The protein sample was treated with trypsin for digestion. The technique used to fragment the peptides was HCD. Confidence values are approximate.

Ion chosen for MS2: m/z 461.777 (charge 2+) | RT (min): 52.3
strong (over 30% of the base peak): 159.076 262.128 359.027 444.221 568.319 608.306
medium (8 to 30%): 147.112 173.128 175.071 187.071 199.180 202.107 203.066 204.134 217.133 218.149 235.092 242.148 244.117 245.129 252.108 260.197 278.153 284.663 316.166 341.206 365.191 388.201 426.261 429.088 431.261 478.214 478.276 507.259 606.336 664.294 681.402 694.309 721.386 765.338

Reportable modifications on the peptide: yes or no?
Negative.

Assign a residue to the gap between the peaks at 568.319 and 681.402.
That is a gap of 113.083, so it matches leucine or isoleucine (L/I) (residue mass 113.084).

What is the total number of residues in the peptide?
9 residues in total.

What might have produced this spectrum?
AGLLHNIGK (very high)

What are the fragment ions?
568.319 is y5, 681.402 is y6, 204.134 is y2, 147.112 is y1, 242.148 is b3, 426.261 is y8^2, 431.261 is y4, 341.206 is y6^2, 606.336 is b6, 284.663 is y5^2, 478.276 is int LLHN, 365.191 is int LHN

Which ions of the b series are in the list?
b3 and b6.

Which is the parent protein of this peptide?
Ribonuclease Y 1 (rny1, Q6MNQ3, Bdellovibrio bacteriovorus), residues 365 to 373.

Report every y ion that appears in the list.
y1, y2, y4, y5, y6 and y8.